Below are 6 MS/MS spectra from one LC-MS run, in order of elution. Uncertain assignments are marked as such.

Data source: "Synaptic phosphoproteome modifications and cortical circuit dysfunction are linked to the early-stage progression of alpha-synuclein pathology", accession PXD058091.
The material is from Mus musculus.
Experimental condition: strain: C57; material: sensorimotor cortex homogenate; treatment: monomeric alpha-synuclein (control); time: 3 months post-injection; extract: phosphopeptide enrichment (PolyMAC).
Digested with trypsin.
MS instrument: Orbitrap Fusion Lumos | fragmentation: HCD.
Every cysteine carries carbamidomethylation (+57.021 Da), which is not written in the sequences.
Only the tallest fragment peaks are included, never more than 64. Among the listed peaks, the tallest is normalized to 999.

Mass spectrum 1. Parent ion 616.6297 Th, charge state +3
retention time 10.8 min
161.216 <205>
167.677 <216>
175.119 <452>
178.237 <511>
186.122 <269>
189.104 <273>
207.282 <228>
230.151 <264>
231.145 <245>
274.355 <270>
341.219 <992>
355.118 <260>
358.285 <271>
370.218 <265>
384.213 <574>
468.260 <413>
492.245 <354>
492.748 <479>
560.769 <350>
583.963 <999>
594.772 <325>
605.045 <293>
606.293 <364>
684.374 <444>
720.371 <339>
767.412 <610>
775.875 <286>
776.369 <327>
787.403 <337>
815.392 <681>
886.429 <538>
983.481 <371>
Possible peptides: {"AKSRS[+79.9663]PGTPAGEGSGSPPK": "weak", "AKS[+79.9663]RSPGTPAGEGSGSPPK": "very weak", "AKSRSPGT[+79.9663]PAGEGSGSPPK": "very weak"}
Interpreted peaks for the leading candidate:
161.216 <205> (none)
167.677 <216> (none)
175.119 <452> (none)
178.237 <511> (none)
186.122 <269> (none)
189.104 <273> (none)
207.282 <228> (none)
230.151 <264> (none)
231.145 <245> (none)
274.355 <270> (none)
341.219 <992> (y3)
355.118 <260> (none)
358.285 <271> (none)
370.218 <265> (none)
384.213 <574> (b8-H3PO4++)
468.260 <413> (b10-H3PO4++)
492.245 <354> (y11++)
492.748 <479> (none)
560.769 <350> (none)
583.963 <999> (precursor-H3PO4+++)
594.772 <325> (none)
605.045 <293> (none)
606.293 <364> (none)
684.374 <444> (none)
720.371 <339> (none)
767.412 <610> (b8-H3PO4)
775.875 <286> (none)
776.369 <327> (none)
787.403 <337> (none)
815.392 <681> (y9)
886.429 <538> (y10)
983.481 <371> (y11)

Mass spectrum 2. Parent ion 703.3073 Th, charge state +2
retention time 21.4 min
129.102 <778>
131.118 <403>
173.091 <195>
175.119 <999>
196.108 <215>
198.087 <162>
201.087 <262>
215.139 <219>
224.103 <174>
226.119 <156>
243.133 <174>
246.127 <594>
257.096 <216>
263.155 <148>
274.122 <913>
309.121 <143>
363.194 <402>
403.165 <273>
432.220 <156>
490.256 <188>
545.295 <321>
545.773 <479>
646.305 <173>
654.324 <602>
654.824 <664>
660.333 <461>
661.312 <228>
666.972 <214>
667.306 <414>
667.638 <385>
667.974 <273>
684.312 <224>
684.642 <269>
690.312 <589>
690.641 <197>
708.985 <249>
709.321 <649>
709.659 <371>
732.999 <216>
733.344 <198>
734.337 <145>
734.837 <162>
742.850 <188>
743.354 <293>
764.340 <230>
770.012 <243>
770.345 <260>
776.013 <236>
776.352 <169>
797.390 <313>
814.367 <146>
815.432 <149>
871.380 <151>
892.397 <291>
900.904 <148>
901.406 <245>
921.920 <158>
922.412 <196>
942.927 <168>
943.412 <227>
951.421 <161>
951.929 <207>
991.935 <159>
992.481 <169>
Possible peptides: {"AEQS[+79.9663]LHDLQER": "strong"}
Interpreted peaks:
129.102 <778> (none)
131.118 <403> (none)
173.091 <195> (a2)
175.119 <999> (y1)
196.108 <215> (none)
198.087 <162> (none)
201.087 <262> (b2)
215.139 <219> (none)
224.103 <174> (none)
226.119 <156> (none)
243.133 <174> (none)
246.127 <594> (none)
257.096 <216> (none)
263.155 <148> (none)
274.122 <913> (none)
309.121 <143> (none)
363.194 <402> (none)
403.165 <273> (none)
432.220 <156> (y3)
490.256 <188> (y8-H3PO4++)
545.295 <321> (none)
545.773 <479> (none)
646.305 <173> (none)
654.324 <602> (precursor-H3PO4++)
654.824 <664> (precursor-H3PO4++ isotope)
660.333 <461> (y5)
661.312 <228> (none)
666.972 <214> (none)
667.306 <414> (none)
667.638 <385> (none)
667.974 <273> (none)
684.312 <224> (none)
684.642 <269> (none)
690.312 <589> (none)
690.641 <197> (none)
708.985 <249> (none)
709.321 <649> (none)
709.659 <371> (none)
732.999 <216> (none)
733.344 <198> (none)
734.337 <145> (none)
734.837 <162> (none)
742.850 <188> (none)
743.354 <293> (none)
764.340 <230> (none)
770.012 <243> (none)
770.345 <260> (none)
776.013 <236> (none)
776.352 <169> (none)
797.390 <313> (y6)
814.367 <146> (none)
815.432 <149> (none)
871.380 <151> (none)
892.397 <291> (none)
900.904 <148> (none)
901.406 <245> (none)
921.920 <158> (none)
922.412 <196> (none)
942.927 <168> (none)
943.412 <227> (none)
951.421 <161> (none)
951.929 <207> (none)
991.935 <159> (none)
992.481 <169> (none)

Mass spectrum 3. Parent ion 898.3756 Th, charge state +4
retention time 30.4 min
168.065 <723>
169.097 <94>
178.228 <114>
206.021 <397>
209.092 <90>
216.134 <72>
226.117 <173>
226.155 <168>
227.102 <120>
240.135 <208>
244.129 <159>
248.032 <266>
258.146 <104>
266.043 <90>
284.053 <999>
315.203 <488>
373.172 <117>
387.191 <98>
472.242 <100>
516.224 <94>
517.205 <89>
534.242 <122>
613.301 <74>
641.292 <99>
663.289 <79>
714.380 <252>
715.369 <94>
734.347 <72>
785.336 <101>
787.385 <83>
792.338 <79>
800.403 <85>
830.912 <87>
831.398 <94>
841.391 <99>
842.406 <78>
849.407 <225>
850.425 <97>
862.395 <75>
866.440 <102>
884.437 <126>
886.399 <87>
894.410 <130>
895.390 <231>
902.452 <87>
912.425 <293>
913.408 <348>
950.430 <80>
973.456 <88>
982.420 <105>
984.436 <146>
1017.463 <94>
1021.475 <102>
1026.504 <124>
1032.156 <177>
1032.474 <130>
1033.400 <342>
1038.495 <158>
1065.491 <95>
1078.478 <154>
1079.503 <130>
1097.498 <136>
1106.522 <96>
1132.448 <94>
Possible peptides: unassigned

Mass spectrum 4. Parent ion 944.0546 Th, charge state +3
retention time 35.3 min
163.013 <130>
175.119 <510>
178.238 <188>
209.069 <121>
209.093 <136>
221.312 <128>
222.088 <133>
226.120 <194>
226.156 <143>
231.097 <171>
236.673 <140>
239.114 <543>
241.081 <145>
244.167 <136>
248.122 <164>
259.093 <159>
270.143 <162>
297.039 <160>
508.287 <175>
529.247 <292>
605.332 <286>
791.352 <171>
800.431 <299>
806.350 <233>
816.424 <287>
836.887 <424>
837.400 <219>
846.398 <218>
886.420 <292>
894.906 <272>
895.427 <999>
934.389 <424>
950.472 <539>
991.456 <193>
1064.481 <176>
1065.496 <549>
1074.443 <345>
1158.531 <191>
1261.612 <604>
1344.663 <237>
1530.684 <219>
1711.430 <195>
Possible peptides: none found

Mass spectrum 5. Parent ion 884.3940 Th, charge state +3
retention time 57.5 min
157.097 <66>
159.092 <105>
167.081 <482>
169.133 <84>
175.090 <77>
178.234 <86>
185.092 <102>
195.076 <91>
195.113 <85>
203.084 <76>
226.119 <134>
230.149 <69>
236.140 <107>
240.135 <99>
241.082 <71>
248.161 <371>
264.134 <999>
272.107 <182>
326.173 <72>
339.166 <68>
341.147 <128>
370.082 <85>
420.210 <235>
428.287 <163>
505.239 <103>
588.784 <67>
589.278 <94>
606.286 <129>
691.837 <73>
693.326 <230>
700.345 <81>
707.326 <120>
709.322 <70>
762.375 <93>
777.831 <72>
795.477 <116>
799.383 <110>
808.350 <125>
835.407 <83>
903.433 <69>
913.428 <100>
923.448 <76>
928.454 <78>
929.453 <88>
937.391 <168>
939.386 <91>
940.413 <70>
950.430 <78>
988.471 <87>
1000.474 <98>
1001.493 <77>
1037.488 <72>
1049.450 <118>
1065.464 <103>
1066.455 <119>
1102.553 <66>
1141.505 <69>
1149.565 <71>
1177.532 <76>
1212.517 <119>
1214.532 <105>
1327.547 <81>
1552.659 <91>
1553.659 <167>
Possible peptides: {"LASEDAALVDDDEESDT[+79.9663]PAQAPLAK": "very weak", "LASEDAALVDDDEES[+79.9663]DTPAQAPLAK": "very weak"}
Interpreted peaks for the leading candidate:
157.097 <66> (none)
159.092 <105> (none)
167.081 <482> (none)
169.133 <84> (none)
175.090 <77> (none)
178.234 <86> (none)
185.092 <102> (none)
195.076 <91> (none)
195.113 <85> (none)
203.084 <76> (none)
226.119 <134> (none)
230.149 <69> (none)
236.140 <107> (none)
240.135 <99> (none)
241.082 <71> (none)
248.161 <371> (none)
264.134 <999> (none)
272.107 <182> (none)
326.173 <72> (none)
339.166 <68> (none)
341.147 <128> (none)
370.082 <85> (none)
420.210 <235> (none)
428.287 <163> (y4)
505.239 <103> (none)
588.784 <67> (none)
589.278 <94> (none)
606.286 <129> (none)
691.837 <73> (none)
693.326 <230> (none)
700.345 <81> (none)
707.326 <120> (none)
709.322 <70> (none)
762.375 <93> (none)
777.831 <72> (none)
795.477 <116> (y8)
799.383 <110> (none)
808.350 <125> (none)
835.407 <83> (none)
903.433 <69> (none)
913.428 <100> (none)
923.448 <76> (none)
928.454 <78> (none)
929.453 <88> (none)
937.391 <168> (none)
939.386 <91> (none)
940.413 <70> (none)
950.430 <78> (none)
988.471 <87> (none)
1000.474 <98> (none)
1001.493 <77> (none)
1037.488 <72> (none)
1049.450 <118> (none)
1065.464 <103> (none)
1066.455 <119> (none)
1102.553 <66> (none)
1141.505 <69> (y22-H3PO4++)
1149.565 <71> (none)
1177.532 <76> (none)
1212.517 <119> (none)
1214.532 <105> (none)
1327.547 <81> (none)
1552.659 <91> (none)
1553.659 <167> (none)

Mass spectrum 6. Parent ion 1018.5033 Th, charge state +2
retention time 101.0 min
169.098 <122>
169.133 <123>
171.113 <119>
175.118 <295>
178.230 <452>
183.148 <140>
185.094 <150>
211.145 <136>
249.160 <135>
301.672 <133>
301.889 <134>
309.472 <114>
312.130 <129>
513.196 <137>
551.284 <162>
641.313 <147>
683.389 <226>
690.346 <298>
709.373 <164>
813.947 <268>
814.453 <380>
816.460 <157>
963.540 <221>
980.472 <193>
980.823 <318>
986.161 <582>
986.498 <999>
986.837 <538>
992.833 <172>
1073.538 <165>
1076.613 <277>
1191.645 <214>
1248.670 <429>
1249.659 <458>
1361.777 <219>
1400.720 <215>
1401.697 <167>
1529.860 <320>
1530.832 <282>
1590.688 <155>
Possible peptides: unassigned